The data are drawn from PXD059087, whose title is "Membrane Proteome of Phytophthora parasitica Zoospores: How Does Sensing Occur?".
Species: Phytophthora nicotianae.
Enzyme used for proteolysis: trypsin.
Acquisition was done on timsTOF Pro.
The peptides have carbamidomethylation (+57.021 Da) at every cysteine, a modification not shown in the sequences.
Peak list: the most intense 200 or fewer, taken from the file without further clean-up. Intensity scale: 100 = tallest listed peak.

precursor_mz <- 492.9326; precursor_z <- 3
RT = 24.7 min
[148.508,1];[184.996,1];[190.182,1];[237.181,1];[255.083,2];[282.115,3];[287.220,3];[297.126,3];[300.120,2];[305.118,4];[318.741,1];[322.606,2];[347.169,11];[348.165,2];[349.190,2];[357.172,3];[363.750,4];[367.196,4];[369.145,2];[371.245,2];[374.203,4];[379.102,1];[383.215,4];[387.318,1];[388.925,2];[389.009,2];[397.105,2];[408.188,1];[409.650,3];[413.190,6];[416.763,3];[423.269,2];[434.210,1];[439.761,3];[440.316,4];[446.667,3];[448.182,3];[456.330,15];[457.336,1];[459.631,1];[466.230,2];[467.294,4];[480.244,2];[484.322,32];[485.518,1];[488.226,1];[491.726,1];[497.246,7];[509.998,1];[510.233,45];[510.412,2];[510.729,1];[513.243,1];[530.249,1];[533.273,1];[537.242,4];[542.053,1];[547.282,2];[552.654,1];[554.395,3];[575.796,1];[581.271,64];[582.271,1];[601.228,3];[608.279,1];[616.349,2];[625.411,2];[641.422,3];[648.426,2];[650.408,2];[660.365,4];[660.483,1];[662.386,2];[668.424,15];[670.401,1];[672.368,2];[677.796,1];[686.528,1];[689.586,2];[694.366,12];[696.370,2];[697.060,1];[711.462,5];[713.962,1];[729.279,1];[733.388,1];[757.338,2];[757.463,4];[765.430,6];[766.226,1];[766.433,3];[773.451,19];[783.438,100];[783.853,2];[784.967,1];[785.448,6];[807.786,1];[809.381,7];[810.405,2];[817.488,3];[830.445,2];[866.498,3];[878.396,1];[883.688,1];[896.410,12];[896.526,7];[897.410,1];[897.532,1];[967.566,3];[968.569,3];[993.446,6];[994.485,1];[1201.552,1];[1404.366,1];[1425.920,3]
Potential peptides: {"RLTIPSDLAYGDR": "99%"}
PTMs: none | Formula: C64H105N19O21 | Monoisotopic mass: 1475.7732 Da | Share of listed intensity explained: 60% | Cleavages seen: 8 of 12 | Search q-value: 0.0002 | Measured neutral mass: 1475.776 Da | Residues whose order the peaks leave open: R1-T3, G11-R13
Peak labels: int. PSD at 300.120, y3 at 347.169, b3 at 371.245, b7-H2O^2 at 383.215, b8-H2O^2 at 439.761, a4 at 456.330, a4 iso1 at 457.336, b4-NH3 at 467.294, b4 at 484.322, y9-H2O^2 at 488.226, y4 at 510.233, y5 at 581.271, y5 iso1 at 582.271, b6-H2O at 650.408, b7-H2O at 765.430, b7-H2O iso1 at 766.433, b7 at 783.438, y7 at 809.381, y8-H2O at 878.396, y8 at 896.410, b8 at 896.526, y8 iso1 at 897.410, b8 iso1 at 897.532, b9 at 967.566, b9 iso1 at 968.569